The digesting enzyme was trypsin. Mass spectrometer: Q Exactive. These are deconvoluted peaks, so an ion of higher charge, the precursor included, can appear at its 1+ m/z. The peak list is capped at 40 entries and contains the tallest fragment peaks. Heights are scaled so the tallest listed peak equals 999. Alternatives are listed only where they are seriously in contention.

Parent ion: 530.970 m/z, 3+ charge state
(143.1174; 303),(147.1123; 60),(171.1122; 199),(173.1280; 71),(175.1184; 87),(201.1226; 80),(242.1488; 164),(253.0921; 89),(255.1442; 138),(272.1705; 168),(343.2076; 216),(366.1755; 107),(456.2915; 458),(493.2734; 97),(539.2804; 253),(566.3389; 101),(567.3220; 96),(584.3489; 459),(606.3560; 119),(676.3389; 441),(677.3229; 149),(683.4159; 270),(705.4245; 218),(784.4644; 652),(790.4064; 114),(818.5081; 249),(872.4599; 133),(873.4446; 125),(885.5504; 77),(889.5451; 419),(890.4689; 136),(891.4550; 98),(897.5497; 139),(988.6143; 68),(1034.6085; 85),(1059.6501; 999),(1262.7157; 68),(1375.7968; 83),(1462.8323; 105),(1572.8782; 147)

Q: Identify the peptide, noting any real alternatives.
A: QSILDHITVQLAPR (99%)

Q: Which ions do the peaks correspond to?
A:
y1: 175.1184
y2: 272.1705
y3: 343.2076
y4: 456.2915
y5: 584.3489
y6: 683.4159
y7: 784.4644
y8: 897.5497
y9: 1034.6085
y11: 1262.7157
y12: 1375.7968
y13: 1462.8323
y2-17: 255.1442
y5-17: 567.3220
b5-18: 539.2804
b6-18: 676.3389
b6-17: 677.3229
b7-17: 790.4064
b8-18: 890.4689
b8-17: 891.4550
int. SI-28: 173.1280
int. SI: 201.1226
int. QL: 242.1488
int. DH: 253.0921
int. LDH: 366.1755

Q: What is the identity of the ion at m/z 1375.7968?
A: Assignment for m/z 1375.7968: y12, i.e. the last 12 residues (ILDHITVQLAPR), charge 1+.

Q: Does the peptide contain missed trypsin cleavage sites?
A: There are none.